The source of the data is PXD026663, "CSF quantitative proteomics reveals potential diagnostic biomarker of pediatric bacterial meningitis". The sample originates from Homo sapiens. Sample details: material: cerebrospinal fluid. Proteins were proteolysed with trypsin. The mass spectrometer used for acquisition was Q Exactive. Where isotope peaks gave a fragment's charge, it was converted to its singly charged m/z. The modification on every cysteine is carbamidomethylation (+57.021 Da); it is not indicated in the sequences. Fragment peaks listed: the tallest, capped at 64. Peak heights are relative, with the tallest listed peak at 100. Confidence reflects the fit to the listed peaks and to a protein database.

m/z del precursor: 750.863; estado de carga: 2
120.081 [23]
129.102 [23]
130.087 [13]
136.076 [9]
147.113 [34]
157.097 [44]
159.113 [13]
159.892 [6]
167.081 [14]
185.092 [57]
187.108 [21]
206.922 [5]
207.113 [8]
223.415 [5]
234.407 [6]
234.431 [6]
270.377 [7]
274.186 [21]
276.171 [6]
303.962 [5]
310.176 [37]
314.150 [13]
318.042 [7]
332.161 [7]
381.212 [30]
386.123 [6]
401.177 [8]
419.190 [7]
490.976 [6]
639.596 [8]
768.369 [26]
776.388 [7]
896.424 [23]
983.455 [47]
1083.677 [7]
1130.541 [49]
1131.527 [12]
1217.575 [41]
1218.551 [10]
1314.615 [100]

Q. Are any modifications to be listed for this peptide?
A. No modifications to list.

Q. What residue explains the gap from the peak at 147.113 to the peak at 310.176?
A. With a residue mass of 163.063, tyrosine (Y) matches the gap of 163.063.

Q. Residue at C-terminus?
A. The residue is lysine (K).

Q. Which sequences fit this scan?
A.
  VSPSFSQNCLAYK - high

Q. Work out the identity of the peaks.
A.
Imm-F: 120.081
y1-H2O: 129.102
y1-NH3: 130.087
Imm-Y: 136.076
y1: 147.113
internal SP-CO: 157.097
a2: 159.113
internal SP-H2O: 167.081
internal SP: 185.092
b2: 187.108
y2: 310.176
internal PSF-H2O: 314.150
internal PSF: 332.161
y3: 381.212
internal SPSF: 419.190
y6: 768.369
y7: 896.424
y8: 983.455
y9: 1130.541
y11: 1314.615

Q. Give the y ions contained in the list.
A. y1, y2, y3, y6, y7, y8, y9 and y11.

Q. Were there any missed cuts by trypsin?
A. No, none.

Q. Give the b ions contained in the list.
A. b2.